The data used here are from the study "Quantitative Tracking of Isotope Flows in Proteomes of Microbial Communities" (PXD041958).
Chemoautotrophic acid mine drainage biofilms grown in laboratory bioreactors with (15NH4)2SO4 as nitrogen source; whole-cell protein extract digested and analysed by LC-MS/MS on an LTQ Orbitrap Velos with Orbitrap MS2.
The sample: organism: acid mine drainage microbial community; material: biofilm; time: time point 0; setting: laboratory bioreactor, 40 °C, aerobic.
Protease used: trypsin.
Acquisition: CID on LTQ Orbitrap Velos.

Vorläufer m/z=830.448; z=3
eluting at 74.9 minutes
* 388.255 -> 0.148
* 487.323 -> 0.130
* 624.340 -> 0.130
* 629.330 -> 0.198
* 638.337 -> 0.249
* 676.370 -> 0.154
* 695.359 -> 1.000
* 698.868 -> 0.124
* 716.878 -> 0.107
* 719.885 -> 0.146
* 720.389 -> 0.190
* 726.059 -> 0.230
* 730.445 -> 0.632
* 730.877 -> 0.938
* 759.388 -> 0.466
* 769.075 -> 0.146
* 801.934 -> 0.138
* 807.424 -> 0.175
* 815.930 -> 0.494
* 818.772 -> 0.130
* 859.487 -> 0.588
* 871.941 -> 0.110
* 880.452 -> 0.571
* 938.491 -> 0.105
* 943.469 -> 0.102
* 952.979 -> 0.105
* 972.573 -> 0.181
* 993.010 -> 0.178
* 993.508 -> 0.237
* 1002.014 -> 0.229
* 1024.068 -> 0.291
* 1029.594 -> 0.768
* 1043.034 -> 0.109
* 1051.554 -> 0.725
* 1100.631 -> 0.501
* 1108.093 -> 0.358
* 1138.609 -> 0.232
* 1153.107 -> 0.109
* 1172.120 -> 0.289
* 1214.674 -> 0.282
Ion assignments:
- 388.255: y3 +LQK
- 487.323: y4 +V
- 730.445: y7 +GSV
- 859.487: y8 +E
- 972.573: y9 +L
- 1029.594: y10 +G
- 1100.631: y11 +A
- 1214.674: y12 +N
- 676.370: y13²⁺ +H
- 719.885: y14²⁺ +S
- 1024.068: y19²⁺
- 726.059: y20³⁺ +E
- 1153.107: y21²⁺ +E
- 769.075: y21³⁺
- 938.491: b8
- 1138.609: b10 +IS
- 638.337: b11²⁺ +H
- 695.359: b12²⁺ +N
- 730.877: b13²⁺ +A
- 759.388: b14²⁺ +G
- 815.930: b15²⁺ +L
- 880.452: b16²⁺ +E
- 1002.014: b19²⁺ +GSV
- 1051.554: b20²⁺ +V
- 1108.093: b21²⁺ +L
- 1172.120: b22²⁺ +Q
- 629.330: b11-H2O²⁺
- 807.424: b15-NH3²⁺
- 871.941: b16-NH3²⁺
- 943.469: b18-H2O²⁺
- 993.010: b19-H2O²⁺
- 993.508: b19-NH3²⁺
- 1043.034: b20-NH3²⁺
- 720.389: y14²⁺ isotope
Shortlist:
- ALEEPLRQ[+0.9840]ISHNAGLEGSVVLQK (prob. 0.95)
Elemental formula: C108H181N31O36 | Calculated monoisotopic mass: 2488.3286 Da | Matched intensity: 94% | Cleavages seen: 16 of 22 | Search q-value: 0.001 | Observed mass: 2488.322 Da